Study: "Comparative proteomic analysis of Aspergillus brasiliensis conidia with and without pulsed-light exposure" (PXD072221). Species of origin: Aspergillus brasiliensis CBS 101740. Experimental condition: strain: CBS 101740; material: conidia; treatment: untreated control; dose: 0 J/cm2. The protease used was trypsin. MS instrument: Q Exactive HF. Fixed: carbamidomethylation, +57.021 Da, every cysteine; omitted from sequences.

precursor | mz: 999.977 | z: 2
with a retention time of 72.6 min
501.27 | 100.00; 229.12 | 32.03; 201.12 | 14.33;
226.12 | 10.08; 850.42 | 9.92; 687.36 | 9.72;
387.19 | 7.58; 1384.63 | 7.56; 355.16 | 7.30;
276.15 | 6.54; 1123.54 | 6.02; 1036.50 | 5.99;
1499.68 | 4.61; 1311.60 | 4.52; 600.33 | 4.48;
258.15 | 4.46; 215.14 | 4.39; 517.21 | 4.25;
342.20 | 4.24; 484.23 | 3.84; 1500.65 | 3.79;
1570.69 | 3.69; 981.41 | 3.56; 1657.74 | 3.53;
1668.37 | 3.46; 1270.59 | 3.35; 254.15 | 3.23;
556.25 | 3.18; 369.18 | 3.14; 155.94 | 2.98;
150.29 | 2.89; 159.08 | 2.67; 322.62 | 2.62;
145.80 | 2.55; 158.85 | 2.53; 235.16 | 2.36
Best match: VELSADGGFSWYSVPQEK, probability 0.99
PTMs: none
Calculated monoisotopic mass: 1997.9371 Da
Bond coverage: 13 of 17
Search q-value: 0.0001
Protein match: Oxidoreductase molybdopterin-binding domain-containing protein (ASPBRDRAFT_173972, A0A1L9UNY7)
Residues: 440-457
Organism: Aspergillus brasiliensis
Stretches of unproven order: V1-E2, P15-Q16, E17-K18
Peaks accounted for:
501.27 | 100.00 = y_4; 229.12 | 32.03 = b_2; 201.12 | 14.33 = a_2;
226.12 | 10.08 = internal-PQ; 850.42 | 9.92 = y_7; 687.36 | 9.72 = y_6;
387.19 | 7.58 = y_3-17; 1384.63 | 7.56 = y_12; 355.16 | 7.30 = internal-PQE;
276.15 | 6.54 = y_2; 1123.54 | 6.02 = y_9; 1036.50 | 5.99 = y_8;
1499.68 | 4.61 = y_13; 1311.60 | 4.52 = unknown; 600.33 | 4.48 = y_5;
258.15 | 4.46 = y_2-18; 215.14 | 4.39 = unknown; 517.21 | 4.25 = unknown;
342.20 | 4.24 = b_3; 484.23 | 3.84 = unknown; 1500.65 | 3.79 = unknown;
1570.69 | 3.69 = y_14; 981.41 | 3.56 = unknown; 1657.74 | 3.53 = y_15;
1668.37 | 3.46 = unknown; 1270.59 | 3.35 = y_10; 254.15 | 3.23 = unknown;
556.25 | 3.18 = unknown; 369.18 | 3.14 = unknown; 155.94 | 2.98 = unknown;
150.29 | 2.89 = unknown; 159.08 | 2.67 = internal-SA; 322.62 | 2.62 = unknown;
145.80 | 2.55 = unknown; 158.85 | 2.53 = unknown; 235.16 | 2.36 = unknown